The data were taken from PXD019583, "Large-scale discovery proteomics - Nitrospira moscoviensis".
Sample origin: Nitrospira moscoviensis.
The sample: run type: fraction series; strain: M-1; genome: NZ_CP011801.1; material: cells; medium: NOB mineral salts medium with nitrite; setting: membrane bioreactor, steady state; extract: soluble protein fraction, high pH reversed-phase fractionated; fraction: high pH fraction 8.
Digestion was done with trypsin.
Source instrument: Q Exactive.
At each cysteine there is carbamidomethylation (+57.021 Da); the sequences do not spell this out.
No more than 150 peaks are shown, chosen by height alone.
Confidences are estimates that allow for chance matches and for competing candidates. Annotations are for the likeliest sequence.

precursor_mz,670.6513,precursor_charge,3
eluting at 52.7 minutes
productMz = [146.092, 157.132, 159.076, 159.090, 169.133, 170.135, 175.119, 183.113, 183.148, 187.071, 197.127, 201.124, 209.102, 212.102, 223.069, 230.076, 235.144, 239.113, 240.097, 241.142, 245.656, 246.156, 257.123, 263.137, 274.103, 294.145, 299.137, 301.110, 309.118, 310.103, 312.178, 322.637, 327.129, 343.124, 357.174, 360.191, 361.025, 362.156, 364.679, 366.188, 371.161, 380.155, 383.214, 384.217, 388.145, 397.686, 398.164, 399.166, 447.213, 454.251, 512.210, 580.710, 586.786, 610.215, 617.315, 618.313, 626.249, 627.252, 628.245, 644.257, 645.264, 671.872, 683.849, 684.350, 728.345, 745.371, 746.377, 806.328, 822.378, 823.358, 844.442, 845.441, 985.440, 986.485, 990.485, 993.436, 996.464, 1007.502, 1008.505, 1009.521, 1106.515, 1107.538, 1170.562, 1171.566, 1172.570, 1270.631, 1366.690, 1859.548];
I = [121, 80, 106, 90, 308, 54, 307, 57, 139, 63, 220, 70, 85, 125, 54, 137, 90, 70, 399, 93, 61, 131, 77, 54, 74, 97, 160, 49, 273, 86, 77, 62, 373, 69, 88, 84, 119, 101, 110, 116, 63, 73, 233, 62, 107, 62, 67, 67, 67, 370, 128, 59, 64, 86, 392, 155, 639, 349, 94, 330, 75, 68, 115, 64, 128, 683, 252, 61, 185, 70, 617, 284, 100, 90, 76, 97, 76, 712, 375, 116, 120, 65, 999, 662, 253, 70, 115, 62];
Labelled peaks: {"175.119": "y(1)+", "246.156": "y(2)+", "383.214": "y(3)+", "454.251": "y(4)+", "617.315": "y(5)+", "745.371": "y(6)+", "844.442": "y(7)+", "1007.502": "y(8)+", "1170.562": "y(9)+", "1366.690": "y(11)+", "683.849": "y(11)++", "257.123": "b(2)+", "644.257": "b(6)+", "366.188": "y(3)-NH3+", "728.345": "y(6)-NH3+", "364.679": "y(6)-NH3++", "990.485": "y(8)-NH3+", "239.113": "b(2)-H2O+", "240.097": "b(2)-NH3+", "327.129": "b(3)-NH3+", "398.164": "b(4)-NH3+", "512.210": "b(5)-H2O+", "626.249": "b(6)-H2O+", "822.378": "b(8)-H2O+", "823.358": "b(8)-NH3+", "985.440": "b(9)-H2O+", "159.076": "internal-SA", "169.133": "internal-PV-CO", "187.071": "internal-AD", "197.127": "internal-PV", "209.102": "internal-AH", "212.102": "internal-NP", "230.076": "internal-DN", "235.144": "internal-VY-CO", "263.137": "internal-VY", "274.103": "internal-SAD", "360.191": "internal-PVY", "388.145": "internal-SADN", "170.135": "internal-PV-CO iso1", "384.217": "y(3)+ iso1", "618.313": "y(5)+ iso1", "627.252": "b(6)-H2O+ iso1", "645.264": "b(6)+ iso1", "684.350": "y(11)++ iso1", "746.377": "y(6)+ iso1", "845.441": "y(7)+ iso1", "1008.505": "y(8)+ iso1", "1171.566": "y(9)+ iso1", "1172.570": "y(9)+ iso2"}
Likeliest peptide: QQSADNPVYYVQYAHAR (near certain)
Modified residues: none | Theoretical neutral mass: 2008.9391 Da | Share of listed intensity explained: 77% | Protein's organism: Nitrospira moscoviensis | Observed mass: 2008.932 Da | Order not fixed by the main ion series: S3-N6, P7-V8